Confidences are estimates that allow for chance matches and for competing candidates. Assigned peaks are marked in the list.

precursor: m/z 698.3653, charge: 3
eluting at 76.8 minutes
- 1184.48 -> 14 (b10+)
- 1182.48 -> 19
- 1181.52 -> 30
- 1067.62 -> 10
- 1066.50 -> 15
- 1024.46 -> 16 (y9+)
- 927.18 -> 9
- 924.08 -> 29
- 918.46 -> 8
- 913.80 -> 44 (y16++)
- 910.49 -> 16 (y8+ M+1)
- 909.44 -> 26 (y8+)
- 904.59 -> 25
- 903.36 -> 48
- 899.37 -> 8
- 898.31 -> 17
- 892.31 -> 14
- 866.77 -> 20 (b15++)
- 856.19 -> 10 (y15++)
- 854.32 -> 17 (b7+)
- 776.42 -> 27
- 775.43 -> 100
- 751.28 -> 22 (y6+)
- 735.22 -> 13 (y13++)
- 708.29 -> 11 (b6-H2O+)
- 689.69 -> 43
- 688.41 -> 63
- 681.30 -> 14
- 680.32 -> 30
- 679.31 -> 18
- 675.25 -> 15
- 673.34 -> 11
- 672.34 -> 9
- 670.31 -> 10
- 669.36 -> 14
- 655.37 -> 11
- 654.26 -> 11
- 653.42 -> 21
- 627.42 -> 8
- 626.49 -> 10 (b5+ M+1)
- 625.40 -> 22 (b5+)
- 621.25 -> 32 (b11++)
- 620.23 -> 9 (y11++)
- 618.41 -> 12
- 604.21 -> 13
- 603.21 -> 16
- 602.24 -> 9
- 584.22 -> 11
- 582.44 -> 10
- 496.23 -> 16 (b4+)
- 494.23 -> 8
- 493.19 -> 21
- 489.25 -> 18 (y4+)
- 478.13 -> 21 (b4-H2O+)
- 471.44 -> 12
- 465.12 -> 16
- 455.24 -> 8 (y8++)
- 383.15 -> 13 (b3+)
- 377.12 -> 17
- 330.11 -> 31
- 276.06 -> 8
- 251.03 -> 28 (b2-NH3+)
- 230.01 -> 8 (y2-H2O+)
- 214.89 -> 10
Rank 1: (+26)-LKDLETQSQDGTFDKLTK
Probability: 90%
Competing matches: -
Monoisotopic mass: 2092.0688 Da | Explained intensity: 32% | Bond coverage: 11 of 17 | Protein's organism: Escherichia coli | Residues whose order the peaks leave open: L1-K2, T6-Q7, S8-Q9, F13-D14, L16-K18

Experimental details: The sample under study is from Escherichia coli. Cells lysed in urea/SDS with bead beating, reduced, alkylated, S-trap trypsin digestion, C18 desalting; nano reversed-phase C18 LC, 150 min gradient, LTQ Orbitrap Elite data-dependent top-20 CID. The sample: material: cells. The peptides result from digestion with trypsin. The peptide ions were fragmented by CID; the mass spectrometer was LTQ Orbitrap Elite. Low-resolution MS/MS; allow 0.5 m/z on fragment masses.